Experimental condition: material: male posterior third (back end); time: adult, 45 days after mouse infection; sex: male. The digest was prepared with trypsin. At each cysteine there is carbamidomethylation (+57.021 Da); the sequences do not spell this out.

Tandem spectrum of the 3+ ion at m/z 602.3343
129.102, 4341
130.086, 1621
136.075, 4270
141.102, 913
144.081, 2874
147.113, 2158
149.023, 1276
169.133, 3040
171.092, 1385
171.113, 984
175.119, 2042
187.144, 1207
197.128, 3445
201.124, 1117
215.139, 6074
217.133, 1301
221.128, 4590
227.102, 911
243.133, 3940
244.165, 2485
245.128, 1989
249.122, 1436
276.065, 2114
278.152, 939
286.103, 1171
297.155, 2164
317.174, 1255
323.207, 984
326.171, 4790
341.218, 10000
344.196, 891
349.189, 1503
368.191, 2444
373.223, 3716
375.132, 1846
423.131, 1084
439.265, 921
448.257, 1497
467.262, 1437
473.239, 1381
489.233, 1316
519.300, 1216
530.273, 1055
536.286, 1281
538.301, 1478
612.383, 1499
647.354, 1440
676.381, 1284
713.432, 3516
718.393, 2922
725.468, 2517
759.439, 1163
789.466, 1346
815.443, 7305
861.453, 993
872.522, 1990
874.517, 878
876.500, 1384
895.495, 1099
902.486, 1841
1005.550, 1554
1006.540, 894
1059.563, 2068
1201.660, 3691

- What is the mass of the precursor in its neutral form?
  By the relation M = (m/z − 1.00728) × 3, M is 1803.981 Da.

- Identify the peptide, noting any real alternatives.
  IEITFPVEYPFKPPK, confident

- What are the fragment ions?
  y1+ 147.113, y2+ 244.165, y3+ 341.218, y3++ 171.113, y6+ 713.432, y7+ 876.500, y10+ 1201.660, b2+ 243.133, y1-H2O+ 129.102, y1-NH3+ 130.086, y3-H2O+ 323.207, a2+ 215.139, internal-PVE 326.171, internal-FPV 344.196, internal-PFK 373.223, internal-FPVE 473.239, internal-PVEY 489.233, internal-YPFK 536.286, Imm-Y 136.075
Apparently also in the isolation window: TFCDVLGLSPAQAVAMK, charge 3, m/z 603.31; its peaks: b2+ 249.122, y2+ 278.152, y3+ 349.189, y4+ 448.257, y6+ 647.354, y7+ 718.393, y8+ 815.443